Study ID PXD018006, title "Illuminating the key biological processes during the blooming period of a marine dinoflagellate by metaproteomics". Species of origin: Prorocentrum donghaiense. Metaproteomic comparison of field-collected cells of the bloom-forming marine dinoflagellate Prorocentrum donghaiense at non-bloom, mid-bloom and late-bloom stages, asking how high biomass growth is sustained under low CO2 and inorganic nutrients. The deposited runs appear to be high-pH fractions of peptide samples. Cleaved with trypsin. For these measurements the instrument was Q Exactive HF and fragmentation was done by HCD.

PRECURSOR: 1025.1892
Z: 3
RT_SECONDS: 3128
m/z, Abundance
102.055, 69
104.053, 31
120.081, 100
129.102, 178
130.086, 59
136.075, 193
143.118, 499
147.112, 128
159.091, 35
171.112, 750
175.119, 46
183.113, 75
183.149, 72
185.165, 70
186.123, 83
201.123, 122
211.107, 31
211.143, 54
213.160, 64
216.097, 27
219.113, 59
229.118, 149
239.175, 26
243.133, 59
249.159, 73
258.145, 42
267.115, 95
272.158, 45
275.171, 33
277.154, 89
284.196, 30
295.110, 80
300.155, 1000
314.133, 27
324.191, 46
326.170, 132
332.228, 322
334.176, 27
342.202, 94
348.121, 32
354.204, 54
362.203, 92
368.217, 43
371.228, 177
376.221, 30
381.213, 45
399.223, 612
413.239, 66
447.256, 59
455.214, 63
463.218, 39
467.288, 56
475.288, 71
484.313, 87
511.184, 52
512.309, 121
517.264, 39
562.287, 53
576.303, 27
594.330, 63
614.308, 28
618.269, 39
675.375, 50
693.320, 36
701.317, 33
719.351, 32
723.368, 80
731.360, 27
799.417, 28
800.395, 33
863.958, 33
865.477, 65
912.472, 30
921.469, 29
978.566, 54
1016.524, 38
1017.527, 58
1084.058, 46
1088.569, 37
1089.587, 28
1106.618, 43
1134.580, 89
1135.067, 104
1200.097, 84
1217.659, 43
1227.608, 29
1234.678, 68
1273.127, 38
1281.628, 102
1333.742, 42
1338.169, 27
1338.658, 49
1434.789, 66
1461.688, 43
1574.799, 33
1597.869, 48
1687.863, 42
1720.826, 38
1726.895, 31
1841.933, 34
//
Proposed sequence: GLEVLYMTDPIDEYTVQQLK(+14.02)EFDGKK
Probability correct: 0.90
Also possible: none
Mods: methylation on K20; Calculated mass: 3072.5366 Da; Precursor error: +3.0 ppm; Intensity explained: 83%; Backbone bonds with an ion: 21 of 25; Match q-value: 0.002; Observed mass: 3072.546 Da; Order not fixed by the main ion series: G1-L2, D9-I11, G24-K25
Peak identities: y1 at 147.112; y3 at 332.228; y4 at 447.256; y5 at 594.330; y6 at 723.368; y7 at 865.477; y8 at 978.566; y9 at 1106.618; y10 at 1234.678; y11 at 1333.742; y12 at 1434.789; y13 at 1597.869; y14 at 1726.895; y14^2 at 863.958; y15 at 1841.933; y15^2 at 921.469; y18^2 at 1084.058; y19^2 at 1134.580; y20^2 at 1200.097; y21^2 at 1281.628; y22^2 at 1338.169; b2 at 171.112; b3 at 300.155; b4 at 399.223; b5 at 512.309; b6 at 675.375; y1-H2O at 129.102; y1-NH3 at 130.086; y5-H2O at 576.303; y9-NH3 at 1089.587; y10-NH3 at 1217.659; y15-H2O^2 at 912.472; y17-H2O^2 at 1017.527; y21-NH3^2 at 1273.127; b4-H2O at 381.213; a2 at 143.118; a3 at 272.158; a4 at 371.228; a5 at 484.313; int(TV-H2O) at 183.113; int(PI-CO) at 183.149; int(VL-CO) at 185.165; int(GK) at 186.123; int(TV) at 201.123; int(EV-H2O) at 211.107; int(PI) at 211.143; int(VL) at 213.160; int(EV) at 229.118; int(LE) at 243.133; int(LY-CO) at 249.159; int(YM-CO) at 267.115; int(LY) at 277.154; int(YM) at 295.110; int(TDP) at 314.133; int(LEV-H2O) at 324.191; int(DPI) at 326.170; int(LEV) at 342.202; int(MTD) at 348.121; int(VLY) at 376.221; int(PIDE) at 455.214; int(YMTD) at 511.184; imm(E) at 102.055; imm(M) at 104.053; imm(F) at 120.081; imm(Y) at 136.075